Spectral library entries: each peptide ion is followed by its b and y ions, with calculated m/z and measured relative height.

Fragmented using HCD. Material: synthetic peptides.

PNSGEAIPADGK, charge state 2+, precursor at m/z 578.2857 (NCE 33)
-----
147.113:5.45 <y1>
204.134:17.68 <y2>
212.103:29.49 <b2>
299.135:12.34 <b3>
319.161:10.69 <y3>
390.198:2.49 <y4>
485.199:8.40 <b5>
487.251:100.00 <y5>
556.236:12.34 <b6>
600.335:11.47 <y6>
669.320:8.84 <b7>
671.372:14.39 <y7>
800.415:4.62 <y8>
857.436:9.31 <y9>
944.468:22.92 <y10>
952.437:3.29 <b10>
1058.511:13.28 <y11>
-----

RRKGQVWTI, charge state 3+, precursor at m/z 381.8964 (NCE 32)
-----
132.102:100.00 <y1>
157.108:5.61 <b2^2>
233.150:41.36 <y2>
313.696:39.94 <b5^2>
363.230:50.24 <b6^2>
456.270:88.23 <b7^2>
506.794:36.30 <b8^2>
626.385:8.17 <b5>
725.453:15.95 <b6>
-----

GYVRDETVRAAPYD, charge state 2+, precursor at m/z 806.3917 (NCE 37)
-----
221.092:51.61 <b2>
297.108:54.35 <y2>
394.161:100.00 <y3>
538.778:71.00 <b9^2>
591.289:42.97 <b5>
720.331:29.47 <b6>
892.452:33.35 <y8>
1021.495:43.95 <y9>
1136.522:42.97 <y10>
-----

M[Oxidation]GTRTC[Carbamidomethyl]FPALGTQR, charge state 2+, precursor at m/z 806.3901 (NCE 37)
-----
175.119:67.63 <y1>
461.247:20.89 <y4>
574.331:11.82 <y5>
653.838:16.41 <y11^2>
732.872:44.48 <y13^2>
742.421:100.00 <y7>
870.360:7.51 <b7>
889.489:29.03 <y8>
1038.450:9.67 <b9>
1049.520:33.33 <y9>
1150.567:44.63 <y10>
1151.534:22.28 <b10>
-----

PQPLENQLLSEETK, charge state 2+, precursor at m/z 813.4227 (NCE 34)
-----
147.113:24.37 <y1>
226.119:100.00 <b2>
248.160:22.80 <y2>
377.203:7.09 <y3>
506.246:6.91 <y4>
593.278:26.98 <y5>
700.867:28.37 <y12^2>
706.362:17.97 <y6>
819.446:15.33 <y7>
947.504:10.13 <y8>
1061.547:15.77 <y9>
1190.590:24.10 <y10>
1400.727:70.17 <y12>
-----

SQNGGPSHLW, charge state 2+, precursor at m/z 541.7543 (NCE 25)
-----
205.097:13.59 <y1>
216.098:28.54 <b2>
318.181:2.41 <y2>
330.141:3.38 <b3>
434.209:2.00 <y8^2>
455.240:1.75 <y3>
542.272:100.00 <y4>
639.325:5.75 <y5>
696.346:5.90 <y6>
753.368:12.13 <y7>
867.411:36.40 <y8>
878.411:7.69 <b9>
-----

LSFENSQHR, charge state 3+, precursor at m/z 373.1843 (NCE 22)
-----
175.119:8.37 <y1>
201.123:12.31 <b2>
312.178:4.57 <y2>
321.159:4.81 <y5^2>
385.681:10.22 <y6^2>
440.236:2.64 <y3>
459.215:68.51 <y7^2>
502.731:100.00 <y8^2>
527.268:4.96 <y4>
641.311:12.99 <y5>
770.354:10.12 <y6>
-----

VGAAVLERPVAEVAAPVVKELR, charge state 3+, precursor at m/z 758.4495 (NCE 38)
-----
157.097:35.40 <b2>
175.119:88.82 <y1>
228.134:48.71 <b3>
288.203:39.31 <y2>
299.171:34.16 <b4>
420.769:35.89 <y7^2>
644.409:26.44 <y5>
840.530:100.00 <y7>
882.012:14.29 <y16^2>
911.567:38.82 <y8>
938.554:16.86 <y17^2>
982.604:37.57 <y9>
988.089:35.67 <y18^2>
1059.126:13.71 <y20^2>
1087.636:26.81 <y21^2>
1192.668:46.48 <b12>
1477.874:20.43 <y14>
-----